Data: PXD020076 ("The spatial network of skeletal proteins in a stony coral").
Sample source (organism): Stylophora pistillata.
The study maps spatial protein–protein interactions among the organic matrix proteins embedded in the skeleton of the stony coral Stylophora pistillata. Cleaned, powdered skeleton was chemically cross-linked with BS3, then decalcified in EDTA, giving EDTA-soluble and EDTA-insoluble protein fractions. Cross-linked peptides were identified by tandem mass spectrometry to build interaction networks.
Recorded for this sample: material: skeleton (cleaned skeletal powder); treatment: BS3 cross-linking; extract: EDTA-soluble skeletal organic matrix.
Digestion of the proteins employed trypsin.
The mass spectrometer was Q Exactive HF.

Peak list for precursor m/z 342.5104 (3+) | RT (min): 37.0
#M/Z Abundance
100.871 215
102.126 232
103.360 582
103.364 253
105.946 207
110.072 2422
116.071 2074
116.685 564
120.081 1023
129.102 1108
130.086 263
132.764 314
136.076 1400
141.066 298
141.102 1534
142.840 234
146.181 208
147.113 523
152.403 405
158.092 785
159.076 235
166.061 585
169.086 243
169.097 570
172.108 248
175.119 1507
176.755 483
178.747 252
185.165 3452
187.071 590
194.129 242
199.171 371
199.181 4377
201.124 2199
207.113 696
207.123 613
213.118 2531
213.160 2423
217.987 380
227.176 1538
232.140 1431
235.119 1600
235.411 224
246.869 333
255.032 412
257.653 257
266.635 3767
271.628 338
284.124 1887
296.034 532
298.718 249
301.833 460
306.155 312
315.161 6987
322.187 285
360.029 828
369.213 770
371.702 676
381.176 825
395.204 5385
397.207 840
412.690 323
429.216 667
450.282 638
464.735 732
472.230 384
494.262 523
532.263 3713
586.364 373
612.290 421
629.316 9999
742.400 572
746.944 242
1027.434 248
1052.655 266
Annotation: 175.119 (y1 +R), 232.140 (y2 +G), 395.204 (y3 +Y), 532.263 (y4 +H), 266.635 (y4++), 629.316 (y5 +P), 315.161 (y5++), 742.400 (y6 +L), 371.702 (y6++), 429.216 (y7++ +D), 464.735 (y8++ +A), 169.097 (b2 +PA), 284.124 (b3 +D), 397.207 (b4 +L), 494.262 (b5 +P), 158.092 (y1-NH3), 612.290 (y5-NH3), 141.102 (a2), 369.213 (a4), 159.076 (int. AD-CO), 187.071 (int. AD), 207.123 (int. PH-CO), 235.119 (int. PH), 110.072 (imm. H), 136.076 (imm. Y)
Ranking:
  PADLPHYGR (0.99)
Modifications: none; Elemental formula: C46H68N14O13; Error: +0.3 ppm; Explained intensity: 58%; Organism: Stylophora pistillata; Residues the ladder does not order: none